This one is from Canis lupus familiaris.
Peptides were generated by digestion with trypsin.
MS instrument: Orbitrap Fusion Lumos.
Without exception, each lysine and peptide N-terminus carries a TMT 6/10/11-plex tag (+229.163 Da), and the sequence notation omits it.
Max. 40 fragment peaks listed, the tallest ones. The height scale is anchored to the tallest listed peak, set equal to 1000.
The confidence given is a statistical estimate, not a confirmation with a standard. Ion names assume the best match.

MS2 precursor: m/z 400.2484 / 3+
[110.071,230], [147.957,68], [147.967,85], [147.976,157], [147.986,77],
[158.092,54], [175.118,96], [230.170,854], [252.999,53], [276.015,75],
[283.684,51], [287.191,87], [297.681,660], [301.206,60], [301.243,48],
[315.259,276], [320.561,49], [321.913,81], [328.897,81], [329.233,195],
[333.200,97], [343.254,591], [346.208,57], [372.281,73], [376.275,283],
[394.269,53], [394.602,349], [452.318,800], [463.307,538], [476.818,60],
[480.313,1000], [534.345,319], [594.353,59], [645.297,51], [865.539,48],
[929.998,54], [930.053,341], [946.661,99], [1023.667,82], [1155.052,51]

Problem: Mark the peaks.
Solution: {"110.07": "imm(H)", "230.17": "whole tag", "297.68": "b3++", "315.26": "a1", "333.20": "b4++", "343.25": "b1", "376.28": "y1", "452.32": "a2", "463.31": "y2", "480.31": "b2", "534.35": "y3", "594.35": "b3"}

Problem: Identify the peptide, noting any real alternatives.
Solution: LHNAASK - 0.98

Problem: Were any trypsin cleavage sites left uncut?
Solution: No, none.

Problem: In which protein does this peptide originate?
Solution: Kinase D-interacting substrate of 220 kDa (KIDINS220, A0A8C0M898), residues 726 to 732.

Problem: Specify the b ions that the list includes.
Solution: b1, b2, b3 and b4.